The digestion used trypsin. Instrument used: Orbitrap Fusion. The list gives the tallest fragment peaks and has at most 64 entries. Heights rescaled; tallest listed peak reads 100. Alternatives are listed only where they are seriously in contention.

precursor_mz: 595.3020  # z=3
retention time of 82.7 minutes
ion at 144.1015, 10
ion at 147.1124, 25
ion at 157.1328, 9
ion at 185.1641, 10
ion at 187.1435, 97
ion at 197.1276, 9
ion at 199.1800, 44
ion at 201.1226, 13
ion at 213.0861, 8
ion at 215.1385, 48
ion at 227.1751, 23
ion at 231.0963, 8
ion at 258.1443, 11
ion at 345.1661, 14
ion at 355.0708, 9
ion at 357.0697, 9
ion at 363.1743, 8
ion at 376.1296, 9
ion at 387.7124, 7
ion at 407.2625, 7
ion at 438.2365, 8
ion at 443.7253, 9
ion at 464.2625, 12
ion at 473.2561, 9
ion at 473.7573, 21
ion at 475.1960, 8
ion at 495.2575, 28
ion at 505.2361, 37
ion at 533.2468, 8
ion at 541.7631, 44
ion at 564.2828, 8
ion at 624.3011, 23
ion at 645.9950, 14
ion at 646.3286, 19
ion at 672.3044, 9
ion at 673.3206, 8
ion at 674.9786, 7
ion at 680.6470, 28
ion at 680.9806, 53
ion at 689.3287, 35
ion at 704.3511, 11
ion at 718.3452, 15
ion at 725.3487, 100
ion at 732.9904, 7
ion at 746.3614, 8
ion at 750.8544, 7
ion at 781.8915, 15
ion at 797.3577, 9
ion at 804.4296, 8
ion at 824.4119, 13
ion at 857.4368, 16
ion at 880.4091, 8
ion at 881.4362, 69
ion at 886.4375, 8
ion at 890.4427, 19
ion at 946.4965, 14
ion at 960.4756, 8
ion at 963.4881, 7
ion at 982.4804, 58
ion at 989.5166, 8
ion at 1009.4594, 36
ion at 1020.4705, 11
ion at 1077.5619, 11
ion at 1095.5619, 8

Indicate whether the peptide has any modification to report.
The answer is yes: oxidation on M6.

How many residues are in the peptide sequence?
The peptide is 16 residues long.

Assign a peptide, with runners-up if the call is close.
{"TLVNNM(+15.99)ITGVTEGYQK": 0.99}

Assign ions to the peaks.
147.1124 (y1); 187.1435 (a2); 197.1276 (b2-H2O); 201.1226 (int. VT); 213.0861 (int. TE-H2O); 215.1385 (b2); 231.0963 (int. TE); 258.1443 (y2-NH3); 363.1743 (y6++); 376.1296 (int. NNM(+15.99)); 438.2365 (y3); 475.1960 (int. VNNM(+15.99)); 495.2575 (y4); 624.3011 (y5); 672.3044 (b6-NH3); 689.3287 (b6); 725.3487 (y6); 824.4119 (y7); 881.4362 (y8); 886.4375 (b8-NH3); 960.4756 (b9); 982.4804 (y9); 1077.5619 (y10-H2O); 1095.5619 (y10)

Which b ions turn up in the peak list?
b2, b6 and b9.